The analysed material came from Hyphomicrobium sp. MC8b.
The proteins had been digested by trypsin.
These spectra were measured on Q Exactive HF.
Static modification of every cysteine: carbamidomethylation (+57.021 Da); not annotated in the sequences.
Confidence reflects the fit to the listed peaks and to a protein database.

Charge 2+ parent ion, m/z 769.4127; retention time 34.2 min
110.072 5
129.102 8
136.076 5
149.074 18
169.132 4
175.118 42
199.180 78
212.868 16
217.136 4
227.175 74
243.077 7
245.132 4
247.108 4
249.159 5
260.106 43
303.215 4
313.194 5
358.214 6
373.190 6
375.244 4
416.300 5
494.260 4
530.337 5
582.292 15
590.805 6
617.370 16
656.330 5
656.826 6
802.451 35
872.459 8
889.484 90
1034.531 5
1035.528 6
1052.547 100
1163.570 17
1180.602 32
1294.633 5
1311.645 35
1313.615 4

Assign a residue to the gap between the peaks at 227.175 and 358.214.
The peaks are 131.039 apart, matching methionine (M) with residue mass 131.040.

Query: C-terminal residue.
R, that is, arginine.

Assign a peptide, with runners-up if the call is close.
LLMQYSGQSNLKR
Conf.: almost certain
Also possible: none in contention

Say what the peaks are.
136.076,imm. Y
175.118,y1
199.180,a2
217.136,internal LM-CO
227.175,b2
245.132,internal LM
260.106,internal MQ
303.215,y2
358.214,b3
373.190,internal LMQ
416.300,y3
530.337,y4
582.292,y10-NH3++
590.805,y10++
617.370,y5
656.330,y11++
656.826,y11++ isotope
802.451,y7
872.459,y8-NH3
889.484,y8
1034.531,y9-H2O
1035.528,y9-NH3
1052.547,y9
1163.570,y10-NH3
1180.602,y10
1311.645,y11